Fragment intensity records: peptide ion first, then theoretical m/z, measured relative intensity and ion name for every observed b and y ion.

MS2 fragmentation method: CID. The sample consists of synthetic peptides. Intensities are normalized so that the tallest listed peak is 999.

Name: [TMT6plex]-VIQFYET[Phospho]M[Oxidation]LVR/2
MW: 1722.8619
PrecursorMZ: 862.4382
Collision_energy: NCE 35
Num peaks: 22
274.187 60 y(2)
329.239 210 b(1)
358.164 40 y(5)^2
387.271 80 y(3)
422.685 20 y(6)^2
442.323 280 b(2)
504.217 50 y(7)^2
534.307 599 y(4)
570.381 410 b(3)
641.781 50 y(9)^2
715.321 450 y(5)
717.450 440 b(4)
844.363 999 y(6)
880.513 220 b(5)
1007.427 200 y(7)
1009.556 460 b(6)
1154.495 110 y(8)
1190.570 20 b(7)
1282.554 40 y(9)
1395.638 120 y(10)
1450.689 40 b(9)
1549.757 180 b(10)

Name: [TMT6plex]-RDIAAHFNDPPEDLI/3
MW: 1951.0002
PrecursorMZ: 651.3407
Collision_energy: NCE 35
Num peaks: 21
245.186 13 y(2)
343.213 13 b(4)^2
447.261 39 b(6)^2
489.255 13 y(4)
501.298 26 b(2)
520.796 39 b(7)^2
577.817 104 b(8)^2
586.308 169 y(5)
598.783 117 y(10)^2
614.382 52 b(3)
634.301 91 y(11)^2
635.331 999 b(9)^2
683.361 272 y(6)
685.419 39 b(4)
732.383 13 b(11)^2
796.905 78 b(12)^2
798.388 39 y(7)
854.418 545 b(13)^2
910.960 246 b(14)^2
912.431 104 y(8)
1269.654 39 b(9)

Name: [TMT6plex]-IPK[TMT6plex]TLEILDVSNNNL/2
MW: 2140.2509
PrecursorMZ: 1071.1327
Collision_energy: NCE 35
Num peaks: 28
343.254 165 b(1)
440.307 24 b(2)
561.263 24 y(5)
627.415 153 b(7)^2
660.331 59 y(6)
683.957 141 b(8)^2
741.471 976 b(9)^2
775.358 24 y(7)
791.005 400 b(10)^2
797.565 94 b(3)
834.521 153 b(11)^2
851.483 24 y(13)^2
888.442 24 y(8)
891.542 200 b(12)^2
898.613 59 b(4)
900.009 129 y(14)^2
948.564 259 b(13)^2
1001.526 35 y(9)
1005.585 999 b(14)^2
1011.697 118 b(5)
1140.739 200 b(6)
1253.823 188 b(7)
1366.907 200 b(8)
1481.934 306 b(9)
1581.003 188 b(10)
1668.035 71 b(11)
1782.078 106 b(12)
1799.011 212 y(14)

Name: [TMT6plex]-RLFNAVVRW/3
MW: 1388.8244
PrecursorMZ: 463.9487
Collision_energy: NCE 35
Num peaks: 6
380.737 333 b(4)^2
386.271 333 b(1)
416.256 999 b(5)^2
515.324 999 b(7)^2
559.335 666 y(4)
630.372 999 y(5)

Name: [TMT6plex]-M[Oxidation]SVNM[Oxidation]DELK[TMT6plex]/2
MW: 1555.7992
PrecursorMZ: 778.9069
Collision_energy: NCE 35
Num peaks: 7
376.276 333 y(1)
489.360 333 y(2)
618.402 999 y(3)
733.429 166 y(4)
939.411 333 b(6)
994.508 166 y(6)
1181.538 166 b(8)

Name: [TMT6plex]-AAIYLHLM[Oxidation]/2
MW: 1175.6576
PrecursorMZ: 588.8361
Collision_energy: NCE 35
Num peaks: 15
279.137 160 y(2)
301.207 20 b(1)
372.244 30 b(2)
416.196 150 y(3)
449.771 999 b(6)^2
485.328 130 b(3)
506.313 669 b(7)^2
529.280 40 y(4)
648.392 210 b(4)
692.344 40 y(5)
761.476 839 b(5)
805.428 310 y(6)
876.465 30 y(7)
898.535 270 b(6)
1011.619 20 b(7)

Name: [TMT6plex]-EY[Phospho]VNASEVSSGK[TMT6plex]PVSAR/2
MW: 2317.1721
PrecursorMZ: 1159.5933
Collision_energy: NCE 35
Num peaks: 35
333.188 30 y(3)
359.213 110 b(1)
529.309 819 y(5)
602.242 160 b(2)
608.864 30 y(10)^2
673.385 110 y(11)^2
701.311 180 b(3)
716.901 20 y(12)^2
809.442 30 y(14)^2
815.354 310 b(4)
858.976 80 y(15)^2
886.391 549 b(5)
895.442 160 b(12)^2
943.589 500 y(7)
973.423 50 b(6)
980.491 260 y(16)^2
993.503 70 b(14)^2
1030.621 440 y(8)
1037.019 20 b(15)^2
1072.537 240 b(16)^2
1102.466 999 b(7)
1117.653 749 y(9)
1201.534 380 b(8)
1216.721 609 y(10)
1288.566 30 b(9)
1345.764 250 y(11)
1375.598 20 b(10)
1432.620 410 b(11)
1503.833 220 y(13)
1617.876 250 y(14)
1716.944 90 y(15)
1789.877 569 b(12)
1886.930 10 b(13)
1959.974 70 y(16)
1985.999 140 b(14)

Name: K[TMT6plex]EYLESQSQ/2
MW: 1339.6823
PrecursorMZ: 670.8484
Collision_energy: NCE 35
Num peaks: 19
234.108 172 y(2)
362.167 111 y(3)
382.231 81 b(4)^2
446.753 61 b(5)^2
449.199 161 y(4)
487.308 131 b(2)
490.269 111 b(6)^2
554.298 293 b(7)^2
578.242 172 y(5)
597.814 888 b(8)^2
650.371 999 b(3)
691.326 40 y(6)
763.455 232 b(4)
854.389 40 y(7)
892.498 515 b(5)
979.530 141 b(6)
983.432 30 y(8)
1107.588 282 b(7)
1194.620 111 b(8)

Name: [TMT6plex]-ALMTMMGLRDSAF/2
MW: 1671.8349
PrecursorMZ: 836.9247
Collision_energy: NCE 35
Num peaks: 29
301.207 436 b(1)
324.155 54 y(3)
354.687 36 y(6)^2
383.198 54 y(7)^2
414.291 400 b(2)
439.182 36 y(4)
448.718 36 y(8)^2
545.332 291 b(3)
564.762 54 y(10)^2
595.283 145 y(5)
617.837 254 b(9)^2
630.283 164 y(11)^2
646.380 327 b(4)
675.351 799 b(10)^2
686.825 200 y(12)^2
708.367 164 y(6)
718.867 745 b(11)^2
754.385 999 b(12)^2
765.389 418 y(7)
777.420 563 b(5)
896.429 200 y(8)
908.461 345 b(6)
965.482 400 b(7)
1027.470 327 y(9)
1078.566 327 b(8)
1128.518 527 y(10)
1234.667 18 b(9)
1259.558 454 y(11)
1372.642 436 y(12)

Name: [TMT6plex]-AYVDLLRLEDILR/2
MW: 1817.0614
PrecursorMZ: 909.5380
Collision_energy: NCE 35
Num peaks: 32
288.203 10 y(2)
301.207 50 b(1)
401.287 649 y(3)
457.775 10 y(7)^2
464.271 110 b(2)
516.314 170 y(4)
530.821 20 b(7)^2
563.339 80 b(3)
570.859 150 y(9)^2
587.363 10 b(8)^2
628.372 40 y(10)^2
645.357 50 y(5)
651.885 60 b(9)^2
677.906 50 y(11)^2
678.366 779 b(4)
709.398 290 b(10)^2
758.441 110 y(6)
759.438 70 y(12)^2
765.940 90 b(11)^2
791.450 140 b(5)
822.482 240 b(12)^2
1027.626 20 y(8)
1060.635 70 b(7)
1140.710 380 y(9)
1173.719 40 b(8)
1255.737 20 y(10)
1302.762 170 b(9)
1354.805 10 y(11)
1417.789 999 b(10)
1517.869 10 y(12)
1530.873 40 b(11)
1643.957 130 b(12)

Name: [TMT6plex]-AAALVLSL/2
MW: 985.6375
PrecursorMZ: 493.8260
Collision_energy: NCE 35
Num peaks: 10
219.134 162 y(2)
332.218 378 y(3)
372.244 189 b(2)
431.286 162 y(4)
443.282 81 b(3)
556.366 108 b(4)
615.408 108 y(6)
655.434 648 b(5)
768.518 999 b(6)
855.550 27 b(7)

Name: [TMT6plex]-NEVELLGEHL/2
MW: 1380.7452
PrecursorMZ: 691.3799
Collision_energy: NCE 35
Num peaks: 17
269.161 250 y(2)
344.213 30 b(1)
398.203 30 y(3)
455.225 180 y(4)
473.256 110 b(2)
568.309 130 y(5)
572.324 90 b(3)
625.833 969 b(9)^2
681.393 120 y(6)
701.367 250 b(4)
810.436 30 y(7)
814.451 410 b(5)
909.504 70 y(8)
927.535 490 b(6)
984.556 190 b(7)
1038.547 20 y(9)
1113.599 999 b(8)

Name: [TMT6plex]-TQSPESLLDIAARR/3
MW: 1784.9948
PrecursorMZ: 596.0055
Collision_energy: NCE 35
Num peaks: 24
175.119 60 y(1)
201.632 20 y(3)^2
237.151 30 y(4)^2
293.693 999 y(5)^2
331.218 50 b(1)
351.206 40 y(6)^2
402.257 60 y(3)
459.276 70 b(2)
464.290 40 y(8)^2
473.294 120 y(4)
507.806 290 y(9)^2
546.308 230 b(3)
572.328 10 y(10)^2
586.378 130 y(5)
620.854 60 y(11)^2
701.405 100 y(6)
728.399 50 y(13)^2
772.404 250 b(5)
806.449 300 b(13)^2
814.489 260 y(7)
859.436 140 b(6)
972.520 120 b(7)
1085.604 30 b(8)
1200.631 350 b(9)

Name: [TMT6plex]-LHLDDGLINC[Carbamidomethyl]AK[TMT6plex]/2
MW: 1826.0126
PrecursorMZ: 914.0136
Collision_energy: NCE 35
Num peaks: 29
343.254 150 b(1)
376.276 220 y(1)
447.313 40 y(2)
474.281 20 y(6)^2
480.313 190 b(2)
553.824 20 b(8)^2
560.305 40 y(8)^2
593.397 120 b(3)
607.344 120 y(3)
610.845 40 b(9)^2
674.361 30 y(10)^2
708.424 569 b(4)
721.386 380 y(4)
726.379 50 b(11)^2
742.890 250 y(11)^2
823.451 959 b(5)
834.471 230 y(5)
880.473 80 b(6)
947.555 50 y(6)
993.557 130 b(7)
1004.576 999 y(7)
1106.641 140 b(8)
1119.603 470 y(8)
1220.684 100 b(9)
1234.630 280 y(9)
1347.714 210 y(10)
1380.714 20 b(10)
1451.751 70 b(11)
1484.773 130 y(11)